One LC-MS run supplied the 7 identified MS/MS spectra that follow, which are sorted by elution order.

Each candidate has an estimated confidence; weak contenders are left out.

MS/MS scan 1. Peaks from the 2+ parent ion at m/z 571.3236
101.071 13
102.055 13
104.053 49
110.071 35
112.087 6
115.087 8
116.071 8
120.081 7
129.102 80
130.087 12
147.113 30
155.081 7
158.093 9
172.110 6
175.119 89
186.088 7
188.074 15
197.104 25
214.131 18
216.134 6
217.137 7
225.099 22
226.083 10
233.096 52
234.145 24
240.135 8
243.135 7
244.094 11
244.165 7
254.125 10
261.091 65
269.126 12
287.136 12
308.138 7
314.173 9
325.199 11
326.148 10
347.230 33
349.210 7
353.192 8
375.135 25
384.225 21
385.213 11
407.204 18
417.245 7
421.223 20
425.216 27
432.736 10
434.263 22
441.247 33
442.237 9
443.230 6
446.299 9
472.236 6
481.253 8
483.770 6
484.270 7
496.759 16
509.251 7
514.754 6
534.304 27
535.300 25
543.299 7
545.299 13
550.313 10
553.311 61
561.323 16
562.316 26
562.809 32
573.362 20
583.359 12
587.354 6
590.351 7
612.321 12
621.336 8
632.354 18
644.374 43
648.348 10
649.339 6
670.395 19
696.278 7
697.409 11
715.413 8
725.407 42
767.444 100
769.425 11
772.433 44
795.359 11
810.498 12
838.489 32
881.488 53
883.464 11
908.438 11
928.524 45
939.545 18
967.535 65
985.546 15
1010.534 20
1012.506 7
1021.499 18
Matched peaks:
175.119 y(1) +R
417.245 y(3) +IE
587.354 y(5) +GI
644.374 y(6) +G
772.433 y(7) +Q
928.524 y(9) +GV
214.131 b(2) +GR
612.321 b(7)
725.407 b(8) +I
838.489 b(9) +I
967.535 b(10) +E
484.270 b(10)++
158.093 y(1)-NH3
287.136 y(2)-NH3
534.304 y(10)-NH3++
197.104 b(2)-NH3
254.125 b(3)-NH3
353.192 b(4)-NH3
481.253 b(5)-NH3
697.409 a(8)
810.498 a(9)
939.545 a(10)
562.809 p-NH3++
101.071 Q immonium
102.055 E immonium
112.087 R-NH3 immonium
Best candidate: GRGVQGGIIER - 0.90
Apparently also in the isolation window: MENPSHVISK, 2+, precursor 571.29. Ions: y(1) 147.113, y(2) 234.145, b(2) 261.091, y(3) 347.230, b(3) 375.135, y(4) 446.299, y(5) 583.359, y(6) 670.395, b(6) 696.278, y(7) 767.444, y(8) 881.488, b(8) 908.438, y(9) 1010.534

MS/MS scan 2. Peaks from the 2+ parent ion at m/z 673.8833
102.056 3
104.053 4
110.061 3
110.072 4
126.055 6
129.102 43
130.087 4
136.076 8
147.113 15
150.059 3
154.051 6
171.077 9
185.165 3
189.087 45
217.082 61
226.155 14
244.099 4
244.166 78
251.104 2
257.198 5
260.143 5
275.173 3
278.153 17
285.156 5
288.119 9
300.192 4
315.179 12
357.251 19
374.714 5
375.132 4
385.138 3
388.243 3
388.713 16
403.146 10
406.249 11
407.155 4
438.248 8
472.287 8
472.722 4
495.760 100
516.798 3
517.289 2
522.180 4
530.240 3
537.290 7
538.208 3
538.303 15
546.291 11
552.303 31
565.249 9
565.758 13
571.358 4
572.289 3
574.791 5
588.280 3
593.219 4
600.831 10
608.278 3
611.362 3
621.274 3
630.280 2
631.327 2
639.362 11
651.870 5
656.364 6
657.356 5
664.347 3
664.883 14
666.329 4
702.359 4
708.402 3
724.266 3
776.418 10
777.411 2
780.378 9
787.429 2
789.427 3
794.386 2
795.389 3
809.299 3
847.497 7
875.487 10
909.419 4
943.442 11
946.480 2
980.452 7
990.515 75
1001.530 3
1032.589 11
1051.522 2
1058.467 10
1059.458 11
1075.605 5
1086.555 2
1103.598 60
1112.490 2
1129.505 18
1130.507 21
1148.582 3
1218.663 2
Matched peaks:
147.113 y(1) +K
244.166 y(2) +P
357.251 y(3) +L
708.402 y(6) +HVD
1032.589 y(10)
516.798 y(10)++
315.179 b(3) +TGR
639.362 b(7)
776.418 b(8) +H
388.713 b(8)++
875.487 b(9) +V
438.248 b(9)++
990.515 b(10) +D
495.760 b(10)++
1103.598 b(11) +L
552.303 b(11)++
600.831 b(12)++ +P
129.102 y(1)-H2O
130.087 y(1)-NH3
226.155 y(2)-H2O
611.362 a(7)
847.497 a(9)
1075.605 a(11)
664.883 p-H2O++
110.072 H immonium
Best candidate: TGRPGAVHVDLPK - 0.99

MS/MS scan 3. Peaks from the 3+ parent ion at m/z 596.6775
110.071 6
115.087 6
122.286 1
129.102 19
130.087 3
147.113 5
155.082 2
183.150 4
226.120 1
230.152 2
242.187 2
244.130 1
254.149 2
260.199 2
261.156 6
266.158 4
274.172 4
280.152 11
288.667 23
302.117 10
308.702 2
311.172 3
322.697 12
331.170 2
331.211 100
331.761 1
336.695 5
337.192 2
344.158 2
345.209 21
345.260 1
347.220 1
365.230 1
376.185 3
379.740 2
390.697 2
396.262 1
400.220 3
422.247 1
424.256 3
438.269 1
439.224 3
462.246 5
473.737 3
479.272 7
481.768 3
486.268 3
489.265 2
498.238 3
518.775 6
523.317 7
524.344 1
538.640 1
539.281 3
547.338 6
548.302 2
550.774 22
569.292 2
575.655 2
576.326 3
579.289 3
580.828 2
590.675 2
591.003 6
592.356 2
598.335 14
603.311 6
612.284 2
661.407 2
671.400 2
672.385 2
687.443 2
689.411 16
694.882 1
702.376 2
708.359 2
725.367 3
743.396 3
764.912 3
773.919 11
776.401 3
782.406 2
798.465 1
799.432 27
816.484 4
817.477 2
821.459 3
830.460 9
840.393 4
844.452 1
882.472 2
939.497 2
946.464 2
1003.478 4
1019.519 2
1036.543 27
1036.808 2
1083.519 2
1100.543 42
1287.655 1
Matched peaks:
147.113 y(1) +K
260.199 y(2) +L
687.443 y(6)
816.484 y(7) +E
523.317 y(9)++ +TK
580.828 y(10)++ +D
694.882 y(12)++ +ID
773.919 y(14)++ +GT
830.460 y(15)++ +L
242.187 b(2) +KL
743.396 b(7)
844.452 b(8) +T
764.912 b(14)++
821.459 b(15)++ +L
129.102 y(1)-H2O
130.087 y(1)-NH3
798.465 y(7)-H2O
590.675 p-H2O+++
591.003 p-NH3+++
Best candidate: KLGTIDDTKEGKEILK - 0.90
Apparently also in the isolation window: HKVNPIPGM[Oxidation]PVNIDNK, 3+, precursor 596.99. Ions: y(2) 261.156, b(3) 365.230, y(3) 376.185, b(4) 479.272, y(4) 489.265, b(5) 576.326, y(5) 603.311, b(6) 689.411, y(6) 702.376, y(7) 799.432, y(8) 946.464, y(10) 1100.543

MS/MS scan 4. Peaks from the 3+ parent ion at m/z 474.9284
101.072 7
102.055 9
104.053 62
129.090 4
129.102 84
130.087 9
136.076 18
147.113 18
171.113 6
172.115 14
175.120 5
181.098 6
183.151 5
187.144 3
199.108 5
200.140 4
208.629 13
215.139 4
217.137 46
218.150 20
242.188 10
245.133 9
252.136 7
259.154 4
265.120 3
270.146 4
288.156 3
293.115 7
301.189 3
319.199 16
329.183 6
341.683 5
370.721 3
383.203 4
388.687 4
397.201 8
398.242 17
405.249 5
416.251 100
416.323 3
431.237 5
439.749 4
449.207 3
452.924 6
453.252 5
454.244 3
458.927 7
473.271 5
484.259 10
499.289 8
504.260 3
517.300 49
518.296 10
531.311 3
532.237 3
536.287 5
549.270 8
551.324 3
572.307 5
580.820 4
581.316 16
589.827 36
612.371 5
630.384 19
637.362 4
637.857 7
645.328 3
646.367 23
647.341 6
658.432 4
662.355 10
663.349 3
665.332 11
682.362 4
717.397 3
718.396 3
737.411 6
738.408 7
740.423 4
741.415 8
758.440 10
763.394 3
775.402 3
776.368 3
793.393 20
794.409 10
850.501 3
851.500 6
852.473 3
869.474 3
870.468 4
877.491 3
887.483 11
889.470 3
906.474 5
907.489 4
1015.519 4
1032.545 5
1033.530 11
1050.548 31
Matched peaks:
147.113 y(1) +K
218.150 y(2) +A
319.199 y(3) +T
416.251 y(4) +P
208.629 y(4)++
517.300 y(5) +T
259.154 y(5)++
630.384 y(6) +L
758.440 y(7) +Q
887.483 y(8) +E
1050.548 y(9) +Y
589.827 y(10)++ +K
646.367 y(11)++ +L
245.133 b(2) +ML
536.287 b(4) +KY
665.332 b(5) +E
793.393 b(6) +Q
397.201 b(6)++
906.474 b(7) +L
504.260 b(8)++ +T
129.102 y(1)-H2O
130.087 y(1)-NH3
200.140 y(2)-H2O
301.189 y(3)-H2O
398.242 y(4)-H2O
499.289 y(5)-H2O
612.371 y(6)-H2O
740.423 y(7)-H2O
741.415 y(7)-NH3
370.721 y(7)-H2O++
869.474 y(8)-H2O
870.468 y(8)-NH3
1032.545 y(9)-H2O
1033.530 y(9)-NH3
580.820 y(10)-H2O++
581.316 y(10)-NH3++
637.362 y(11)-H2O++
637.857 y(11)-NH3++
776.368 b(6)-NH3
388.687 b(6)-NH3++
217.137 a(2)
171.113 internal TP-CO
181.098 internal TP-H2O
187.144 internal LT-CO
199.108 internal TP
215.139 internal LT
242.188 internal LK
252.136 internal PTA-H2O
265.120 internal YE-CO
270.146 internal PTA
293.115 internal YE
405.249 internal LKY
549.270 internal KYEQ
101.072 Q immonium
102.055 E immonium
104.053 M immonium
136.076 Y immonium
Best candidate: MLKYEQLTPTAK - 0.99

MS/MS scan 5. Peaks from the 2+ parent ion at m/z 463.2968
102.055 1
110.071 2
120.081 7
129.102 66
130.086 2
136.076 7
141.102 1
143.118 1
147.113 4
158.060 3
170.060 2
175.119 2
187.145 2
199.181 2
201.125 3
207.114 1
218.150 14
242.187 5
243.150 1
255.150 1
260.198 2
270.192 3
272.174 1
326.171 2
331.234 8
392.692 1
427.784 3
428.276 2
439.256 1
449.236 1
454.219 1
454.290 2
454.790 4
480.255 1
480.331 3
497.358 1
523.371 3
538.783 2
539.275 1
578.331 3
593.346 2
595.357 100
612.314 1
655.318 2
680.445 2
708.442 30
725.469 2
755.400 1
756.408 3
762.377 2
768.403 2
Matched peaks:
147.113 y(1) +K
218.150 y(2) +A
331.234 y(3) +L
270.192 b(2) +LR
595.357 b(5) +PDL
708.442 b(6) +L
129.102 y(1)-H2O
130.086 y(1)-NH3
201.125 y(2)-NH3
578.331 b(5)-NH3
680.445 a(6)
454.290 p-H2O++
326.171 internal PDL
439.256 internal PDLL
Best candidate: LRPDLLAK - 0.90

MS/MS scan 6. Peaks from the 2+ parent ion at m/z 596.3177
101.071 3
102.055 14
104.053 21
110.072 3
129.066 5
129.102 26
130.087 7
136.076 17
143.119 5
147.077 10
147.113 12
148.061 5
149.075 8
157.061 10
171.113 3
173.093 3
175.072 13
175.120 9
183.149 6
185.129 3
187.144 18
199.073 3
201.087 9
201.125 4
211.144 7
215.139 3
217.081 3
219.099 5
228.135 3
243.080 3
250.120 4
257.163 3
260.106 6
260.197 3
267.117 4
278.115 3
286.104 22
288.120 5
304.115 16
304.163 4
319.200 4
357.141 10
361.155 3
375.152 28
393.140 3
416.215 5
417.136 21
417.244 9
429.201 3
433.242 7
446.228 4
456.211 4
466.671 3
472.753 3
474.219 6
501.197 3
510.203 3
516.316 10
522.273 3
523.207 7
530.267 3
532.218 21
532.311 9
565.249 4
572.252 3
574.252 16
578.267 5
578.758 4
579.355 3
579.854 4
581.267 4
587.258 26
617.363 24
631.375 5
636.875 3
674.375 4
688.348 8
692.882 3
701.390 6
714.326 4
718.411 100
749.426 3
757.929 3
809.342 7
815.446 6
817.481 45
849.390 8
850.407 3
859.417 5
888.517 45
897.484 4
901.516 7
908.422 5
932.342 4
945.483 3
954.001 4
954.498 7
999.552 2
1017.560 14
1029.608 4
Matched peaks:
175.120 y(1) +R
304.163 y(2) +E
417.244 y(3) +L
516.316 y(4) +V
617.363 y(5) +T
718.411 y(6) +T
817.481 y(7) +V
888.517 y(8) +A
1017.560 y(9) +E
175.072 b(2) +SS
304.115 b(3) +E
375.152 b(4) +A
474.219 b(5) +V
701.390 y(6)-NH3
999.552 y(9)-H2O
157.061 b(2)-H2O
286.104 b(3)-H2O
357.141 b(4)-H2O
456.211 b(5)-H2O
147.077 a(2)
446.228 a(5)
143.119 internal AV-CO
171.113 internal AV
173.093 internal EA-CO
199.073 internal SE-H2O
201.087 internal EA
201.125 internal VT
217.081 internal SE
288.120 internal SEA
102.055 E immonium
Best candidate: SSEAVTTVLER - 0.99
Apparently also in the isolation window: MQTINYDIEDKKGNVVVNTAK, 4+, precursor 595.81. Ions: y(1) 147.113, b(2) 260.106, y(3) 319.200, b(3) 361.155, y(4) 433.242, y(5) 532.311, y(6) 631.375, y(9) 901.516, y(10) 1029.608

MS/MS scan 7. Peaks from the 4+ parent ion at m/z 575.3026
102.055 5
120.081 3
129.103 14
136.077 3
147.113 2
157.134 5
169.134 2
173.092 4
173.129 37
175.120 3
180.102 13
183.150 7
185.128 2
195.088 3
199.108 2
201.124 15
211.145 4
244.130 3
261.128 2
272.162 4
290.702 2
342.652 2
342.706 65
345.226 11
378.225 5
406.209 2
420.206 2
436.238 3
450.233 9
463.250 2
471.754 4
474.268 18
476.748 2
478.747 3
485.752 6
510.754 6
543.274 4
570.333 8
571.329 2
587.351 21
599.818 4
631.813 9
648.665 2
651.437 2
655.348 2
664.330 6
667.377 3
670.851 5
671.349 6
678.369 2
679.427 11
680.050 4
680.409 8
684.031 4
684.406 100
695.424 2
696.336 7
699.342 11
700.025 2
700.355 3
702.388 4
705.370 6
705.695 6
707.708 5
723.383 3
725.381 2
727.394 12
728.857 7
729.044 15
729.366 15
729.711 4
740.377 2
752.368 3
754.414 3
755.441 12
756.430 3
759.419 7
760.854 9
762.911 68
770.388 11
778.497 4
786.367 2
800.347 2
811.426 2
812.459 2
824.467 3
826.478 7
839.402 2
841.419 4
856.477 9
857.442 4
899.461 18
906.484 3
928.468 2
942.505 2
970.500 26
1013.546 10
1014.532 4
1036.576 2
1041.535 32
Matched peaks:
175.120 y(1) +R
510.754 y(8)++
631.813 y(10)++ +LE
696.336 y(11)++ +E
760.854 y(12)++ +E
705.370 y(18)+++
729.044 y(19)+++ +A
185.128 b(2) +LA
679.427 b(7)
778.497 b(8) +V
1036.576 b(10) +EE
599.818 y(10)-CH4SO++
728.857 y(12)-CH4SO++
157.134 a(2)
651.437 a(7)
102.055 E immonium
Best candidate: LAGRPIAVEELEGM[Oxidation]EREINR - 0.90

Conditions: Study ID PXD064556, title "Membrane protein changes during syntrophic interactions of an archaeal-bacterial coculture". Species in the dataset: Nitratidesulfovibrio vulgaris str. Hildenborough and Methanococcus maripaludis S2. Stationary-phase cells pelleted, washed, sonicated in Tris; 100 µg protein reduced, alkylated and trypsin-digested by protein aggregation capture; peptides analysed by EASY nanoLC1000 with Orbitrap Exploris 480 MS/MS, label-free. Experimental condition: treatment: monoculture; material: whole cells; medium: CCMA medium, anaerobic, 37 °C; time: stationary phase. The proteins underwent trypsin digestion. Instrument and fragmentation method: Orbitrap Exploris 480, HCD.